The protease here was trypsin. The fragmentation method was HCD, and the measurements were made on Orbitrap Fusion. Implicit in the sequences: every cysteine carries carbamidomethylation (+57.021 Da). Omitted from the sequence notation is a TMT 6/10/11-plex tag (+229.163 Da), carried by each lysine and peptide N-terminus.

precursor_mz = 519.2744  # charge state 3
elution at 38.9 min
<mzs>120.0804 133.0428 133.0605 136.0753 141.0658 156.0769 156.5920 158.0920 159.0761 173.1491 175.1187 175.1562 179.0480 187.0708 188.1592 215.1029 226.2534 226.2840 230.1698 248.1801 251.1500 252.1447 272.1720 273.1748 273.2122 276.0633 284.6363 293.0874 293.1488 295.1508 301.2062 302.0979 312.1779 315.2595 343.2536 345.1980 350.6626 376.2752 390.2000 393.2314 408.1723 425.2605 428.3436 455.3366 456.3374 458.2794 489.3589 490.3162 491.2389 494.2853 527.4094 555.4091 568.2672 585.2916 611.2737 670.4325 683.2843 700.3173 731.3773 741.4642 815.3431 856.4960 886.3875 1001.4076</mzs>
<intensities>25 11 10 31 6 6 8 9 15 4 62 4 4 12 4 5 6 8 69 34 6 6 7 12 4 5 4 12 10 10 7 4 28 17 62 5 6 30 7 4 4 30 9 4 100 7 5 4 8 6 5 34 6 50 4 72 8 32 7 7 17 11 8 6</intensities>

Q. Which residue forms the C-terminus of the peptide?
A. That is arginine (R).

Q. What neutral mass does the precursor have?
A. Taking the proton mass 1.00728 off the m/z and then multiplying by 3 gives 1554.801 Da.

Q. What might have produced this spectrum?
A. LLVDADN(deam)CLHR
Reliability: confident

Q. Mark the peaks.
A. y1+ = 175.1187; y2+ = 312.1779; y2++ = 156.5920; y3+ = 425.2605; y4+ = 585.2916; y4++ = 293.1488; y5+ = 700.3173; y5++ = 350.6626; y6+ = 815.3431; y6++ = 408.1723; y7+ = 886.3875; y8+ = 1001.4076; b1+ = 343.2536; b2+ = 456.3374; b3+ = 555.4091; b4+ = 670.4325; b5+ = 741.4642; b6+ = 856.4960; y1-NH3+ = 158.0920; y2-NH3+ = 295.1508; y4-NH3+ = 568.2672; y4-NH3++ = 284.6363; a1+ = 315.2595; a2+ = 428.3436; a3+ = 527.4094; internal DA-CO = 159.0761; internal DA = 187.0708; internal VD = 215.1029; internal LH = 251.1500; internal N(deam)C = 276.0633; internal DAD = 302.0979; imm(C(cam)) = 133.0428; whole tag = 230.1698

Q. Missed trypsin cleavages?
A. No site was missed.

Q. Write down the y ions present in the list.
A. y1, y2, y3, y4, y5, y6, y7 and y8.

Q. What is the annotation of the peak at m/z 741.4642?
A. mz=741.4642; ion=b5+; description=the first 5 residues (LLVDA), charge 1+